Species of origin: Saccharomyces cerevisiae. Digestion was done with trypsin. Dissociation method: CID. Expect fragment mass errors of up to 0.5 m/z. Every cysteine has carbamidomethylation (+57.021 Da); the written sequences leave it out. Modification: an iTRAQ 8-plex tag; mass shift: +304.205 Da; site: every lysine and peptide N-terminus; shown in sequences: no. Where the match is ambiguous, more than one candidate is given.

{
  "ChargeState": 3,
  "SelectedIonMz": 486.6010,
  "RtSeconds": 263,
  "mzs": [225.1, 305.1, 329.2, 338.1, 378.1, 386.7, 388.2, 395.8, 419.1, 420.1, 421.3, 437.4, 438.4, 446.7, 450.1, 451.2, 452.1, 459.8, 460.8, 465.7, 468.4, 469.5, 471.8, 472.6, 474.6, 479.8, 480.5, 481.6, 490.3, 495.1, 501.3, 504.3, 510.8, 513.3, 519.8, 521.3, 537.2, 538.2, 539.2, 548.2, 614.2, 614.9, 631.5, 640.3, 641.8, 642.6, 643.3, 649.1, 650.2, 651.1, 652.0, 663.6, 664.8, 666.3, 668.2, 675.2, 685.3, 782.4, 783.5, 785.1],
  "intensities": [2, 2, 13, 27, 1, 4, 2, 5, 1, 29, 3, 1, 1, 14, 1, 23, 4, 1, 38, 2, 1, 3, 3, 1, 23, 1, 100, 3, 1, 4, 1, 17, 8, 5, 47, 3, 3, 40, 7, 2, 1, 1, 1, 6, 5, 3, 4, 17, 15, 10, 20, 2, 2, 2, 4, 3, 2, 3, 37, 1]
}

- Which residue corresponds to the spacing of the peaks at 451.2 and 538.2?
  The distance between the peaks is 87.0, which fits the residue mass of serine (S), 87.0.

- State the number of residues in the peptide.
  The peptide is 7 residues long.

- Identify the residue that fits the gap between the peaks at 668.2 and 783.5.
  The difference is 115.3, which corresponds to aspartate (D), residue mass 115.0.

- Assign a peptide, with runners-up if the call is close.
  DTFDHSK
Confidence: 99%

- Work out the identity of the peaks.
  451.2  y1
538.2  y2
675.2  y3
338.1  y3^2
395.8  y4^2
519.8  y6^2
420.1  b1
668.2  b3
783.5  b4
460.8  b5^2
504.3  b6^2
495.1  b6-H2O^2
640.3  a3
480.5  precursor-H2O^3
421.3  b1 13C
452.1  y1 13C
539.2  y2 13C

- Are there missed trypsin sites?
  None present.

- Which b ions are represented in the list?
  b1, b3, b4, b5 and b6.

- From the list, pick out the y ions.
  y1, y2, y3, y4 and y6.

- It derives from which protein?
  Endoplasmic reticulum transmembrane helix translocase (SPF1, P39986), residues 750 to 756.